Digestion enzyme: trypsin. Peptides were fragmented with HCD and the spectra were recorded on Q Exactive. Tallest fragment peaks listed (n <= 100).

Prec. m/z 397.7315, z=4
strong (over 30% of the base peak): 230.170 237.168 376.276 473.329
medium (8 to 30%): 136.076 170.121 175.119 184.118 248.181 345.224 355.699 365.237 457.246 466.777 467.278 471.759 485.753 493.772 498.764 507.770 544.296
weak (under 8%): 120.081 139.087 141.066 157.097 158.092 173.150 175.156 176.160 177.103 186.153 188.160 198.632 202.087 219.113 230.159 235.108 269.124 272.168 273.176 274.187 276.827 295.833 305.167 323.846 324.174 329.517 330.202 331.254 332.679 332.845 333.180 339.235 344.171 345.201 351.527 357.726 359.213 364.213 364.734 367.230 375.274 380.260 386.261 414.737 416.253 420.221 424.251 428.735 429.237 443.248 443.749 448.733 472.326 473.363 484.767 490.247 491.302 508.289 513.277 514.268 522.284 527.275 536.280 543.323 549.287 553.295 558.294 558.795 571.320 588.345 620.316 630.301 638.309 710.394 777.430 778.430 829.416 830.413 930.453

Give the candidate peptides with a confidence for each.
{"(tmt)-HGFREGTTPK(tmt)": "very strong"}

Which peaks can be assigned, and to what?
120.08: imm. F; 184.12: b1²⁺; 230.17: intact tag; 237.17: y2²⁺; 305.17: b6³⁺; 339.24: a1; 355.70: b4-NH3²⁺; 364.21: b4²⁺; 367.23: b1; 376.28: y1; 420.22: b5-NH3²⁺; 424.25: b2; 428.74: b5²⁺; 448.73: b6-NH3²⁺; 457.25: b6²⁺; 473.33: y2; 498.76: b7-H2O²⁺; 507.77: b7²⁺; 543.32: a3; 549.29: b8-H2O²⁺; 558.29: b8²⁺; 558.80: b8²⁺+i; 571.32: b3; 710.39: b4-NH3

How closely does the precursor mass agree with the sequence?
Since the calculated m/z is 397.7306, the error works out to +2.2 ppm.

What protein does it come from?
Large ribosomal subunit protein eL37 (RPL37, P61927), residues 76 to 85.